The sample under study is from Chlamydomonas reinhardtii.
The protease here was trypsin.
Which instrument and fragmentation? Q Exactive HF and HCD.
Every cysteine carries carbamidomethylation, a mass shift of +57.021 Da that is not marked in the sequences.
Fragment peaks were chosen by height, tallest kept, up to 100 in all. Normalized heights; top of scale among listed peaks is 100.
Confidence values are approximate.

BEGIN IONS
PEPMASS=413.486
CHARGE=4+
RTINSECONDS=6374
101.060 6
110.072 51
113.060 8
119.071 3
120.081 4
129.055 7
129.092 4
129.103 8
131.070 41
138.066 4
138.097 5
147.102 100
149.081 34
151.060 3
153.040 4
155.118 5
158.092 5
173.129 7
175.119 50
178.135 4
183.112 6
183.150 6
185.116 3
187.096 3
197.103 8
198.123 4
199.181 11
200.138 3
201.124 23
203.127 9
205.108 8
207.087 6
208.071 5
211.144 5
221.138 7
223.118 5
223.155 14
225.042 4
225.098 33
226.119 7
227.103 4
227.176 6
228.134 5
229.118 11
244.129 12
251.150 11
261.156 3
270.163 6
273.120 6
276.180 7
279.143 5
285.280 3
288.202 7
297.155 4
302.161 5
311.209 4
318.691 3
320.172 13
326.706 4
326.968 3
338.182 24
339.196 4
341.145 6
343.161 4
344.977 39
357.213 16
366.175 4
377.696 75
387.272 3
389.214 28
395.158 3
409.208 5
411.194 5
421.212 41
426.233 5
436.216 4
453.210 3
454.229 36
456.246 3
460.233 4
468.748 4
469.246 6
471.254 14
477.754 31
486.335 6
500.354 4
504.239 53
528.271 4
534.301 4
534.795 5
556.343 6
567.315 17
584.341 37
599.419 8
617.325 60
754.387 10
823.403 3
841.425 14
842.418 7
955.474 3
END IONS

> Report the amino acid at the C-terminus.
Arginine, R.

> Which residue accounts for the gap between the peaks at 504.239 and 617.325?
A residue mass of 113.084, that of leucine or isoleucine (L/I), matches the observed gap of 113.086.

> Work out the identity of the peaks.
377.70 = y6^2, 617.33 = y5, 504.24 = y4, 110.07 = imm H, 175.12 = y1, 421.21 = y7^2, 584.34 = b5, 454.23 = b4-NH3, 225.10 = internal SH, 477.75 = y8^2, 389.21 = y3, 338.18 = internal LSH, 201.12 = internal LS, 567.32 = b5-NH3, 357.21 = b3, 223.16 = internal HI-CO, 471.25 = b4, 320.17 = internal LSH-H2O, 244.13 = b2, 229.12 = internal DI, 199.18 = internal LI-CO, 251.15 = internal HI, 754.39 = y6, 197.10 = internal SH-CO, 173.13 = internal LS-CO, 226.12 = b2-H2O, 183.11 = internal LS-H2O, 273.12 = y2-NH3, 207.09 = internal SH-H2O, 227.18 = internal LI, 556.34 = a5, 469.25 = y8-NH3^2, 228.13 = internal IN, 158.09 = y1-NH3, 468.75 = y8-H2O^2, 534.30 = y9^2, 343.16 = internal DIN, 227.10 = b2-NH3, 366.18 = internal HID, 200.14 = internal IN-CO, 456.25 = internal DINL, 823.40 = y7-H2O, 453.21 = internal SHID

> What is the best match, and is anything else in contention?
KDINLILSHIDVDR
Match confidence: firm

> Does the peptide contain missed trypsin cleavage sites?
1, on the C-terminal side of K1.

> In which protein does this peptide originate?
EF-hand domain-containing protein (CHLRE_07g347050v5, A0A2K3DL29), residues 236 to 249; it is shared, with other genes numbering 1.

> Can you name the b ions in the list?
b2, b3, b4 and b5.

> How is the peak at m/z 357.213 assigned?
Peak at m/z 357.213, assigned b3: the first 3 residues (KDI), charge 1+.